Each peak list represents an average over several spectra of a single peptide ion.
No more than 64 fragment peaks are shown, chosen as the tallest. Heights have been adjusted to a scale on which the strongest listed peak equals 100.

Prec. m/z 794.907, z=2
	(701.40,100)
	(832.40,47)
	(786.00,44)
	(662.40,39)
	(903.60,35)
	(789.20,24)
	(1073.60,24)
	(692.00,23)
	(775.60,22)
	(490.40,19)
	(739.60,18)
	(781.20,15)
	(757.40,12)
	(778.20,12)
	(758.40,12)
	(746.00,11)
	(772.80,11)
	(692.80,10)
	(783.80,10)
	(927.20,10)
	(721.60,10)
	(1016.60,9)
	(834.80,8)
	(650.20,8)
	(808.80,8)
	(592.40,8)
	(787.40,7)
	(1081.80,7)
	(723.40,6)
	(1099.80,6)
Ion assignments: 490.40 y(4), 662.40 y(6), 692.00 y(14)-H2O++, 757.40 b(8), 775.60 y(7), 786.00 precursor-H2O++, 832.40 y(8), 903.60 y(9), 1016.60 y(10), 1073.60 y(11), 1081.80 b(12)-H2O, 1099.80 b(12)
Sequence: TSPTEGLAGLATDLDK - high
Modifications: none; Chemical formula: C67H113N17O27; Monoisotopic mass: 1587.7992 Da; Bonds covered: 7 of 15

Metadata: The analysed material came from Danio rerio. Fragmentation = CID. Fragment m/z values are accurate only to about 0.5.